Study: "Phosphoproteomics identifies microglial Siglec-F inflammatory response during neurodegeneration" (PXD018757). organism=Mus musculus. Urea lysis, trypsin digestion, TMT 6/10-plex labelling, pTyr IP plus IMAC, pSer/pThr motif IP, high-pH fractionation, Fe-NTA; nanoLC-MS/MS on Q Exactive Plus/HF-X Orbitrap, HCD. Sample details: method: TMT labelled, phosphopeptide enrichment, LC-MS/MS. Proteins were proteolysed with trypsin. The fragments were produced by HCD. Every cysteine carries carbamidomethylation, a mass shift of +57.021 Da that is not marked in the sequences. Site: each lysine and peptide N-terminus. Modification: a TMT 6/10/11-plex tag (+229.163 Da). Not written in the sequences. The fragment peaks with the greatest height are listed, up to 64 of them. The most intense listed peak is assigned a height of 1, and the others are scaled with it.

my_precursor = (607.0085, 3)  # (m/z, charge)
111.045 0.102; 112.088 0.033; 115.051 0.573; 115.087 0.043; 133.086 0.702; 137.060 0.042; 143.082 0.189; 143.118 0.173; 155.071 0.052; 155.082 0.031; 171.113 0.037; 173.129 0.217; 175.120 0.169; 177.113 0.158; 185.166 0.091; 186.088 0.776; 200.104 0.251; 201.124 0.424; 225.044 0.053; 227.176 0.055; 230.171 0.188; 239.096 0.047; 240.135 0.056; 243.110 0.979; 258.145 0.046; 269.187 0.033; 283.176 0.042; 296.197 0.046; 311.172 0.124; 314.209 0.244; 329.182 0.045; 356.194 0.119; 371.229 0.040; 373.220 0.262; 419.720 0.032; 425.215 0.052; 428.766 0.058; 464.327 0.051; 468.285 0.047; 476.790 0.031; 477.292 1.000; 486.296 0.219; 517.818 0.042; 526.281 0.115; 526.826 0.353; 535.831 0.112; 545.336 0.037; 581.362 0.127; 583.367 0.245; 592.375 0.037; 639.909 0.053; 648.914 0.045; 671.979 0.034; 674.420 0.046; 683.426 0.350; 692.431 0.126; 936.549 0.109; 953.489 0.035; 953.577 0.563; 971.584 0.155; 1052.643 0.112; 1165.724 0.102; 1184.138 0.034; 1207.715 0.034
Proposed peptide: no reliable match
Precursor neutral mass: 1818.004 Da